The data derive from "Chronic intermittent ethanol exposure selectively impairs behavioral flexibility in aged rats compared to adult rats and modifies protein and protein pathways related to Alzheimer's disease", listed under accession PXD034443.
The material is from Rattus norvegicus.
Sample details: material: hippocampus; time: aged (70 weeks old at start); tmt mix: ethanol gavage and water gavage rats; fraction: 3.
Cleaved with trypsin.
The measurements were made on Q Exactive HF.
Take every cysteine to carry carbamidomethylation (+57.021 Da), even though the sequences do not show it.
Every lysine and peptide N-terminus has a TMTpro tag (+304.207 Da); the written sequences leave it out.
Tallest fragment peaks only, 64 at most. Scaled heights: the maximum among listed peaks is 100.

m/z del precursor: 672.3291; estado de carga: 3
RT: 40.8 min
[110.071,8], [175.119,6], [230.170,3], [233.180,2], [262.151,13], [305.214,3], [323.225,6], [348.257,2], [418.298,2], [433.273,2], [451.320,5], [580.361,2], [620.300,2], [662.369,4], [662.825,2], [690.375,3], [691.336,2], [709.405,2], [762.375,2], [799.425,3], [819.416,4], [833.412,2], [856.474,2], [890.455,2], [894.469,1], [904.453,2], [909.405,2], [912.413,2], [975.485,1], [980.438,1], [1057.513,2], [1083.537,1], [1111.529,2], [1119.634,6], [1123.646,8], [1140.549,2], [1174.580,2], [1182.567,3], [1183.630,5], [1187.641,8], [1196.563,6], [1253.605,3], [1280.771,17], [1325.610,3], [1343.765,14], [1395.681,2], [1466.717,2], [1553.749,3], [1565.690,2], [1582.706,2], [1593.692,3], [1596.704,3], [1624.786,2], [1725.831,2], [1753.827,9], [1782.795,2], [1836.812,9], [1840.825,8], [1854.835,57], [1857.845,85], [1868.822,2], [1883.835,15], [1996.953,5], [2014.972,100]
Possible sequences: unknown
Observed mass: 2013.965 Da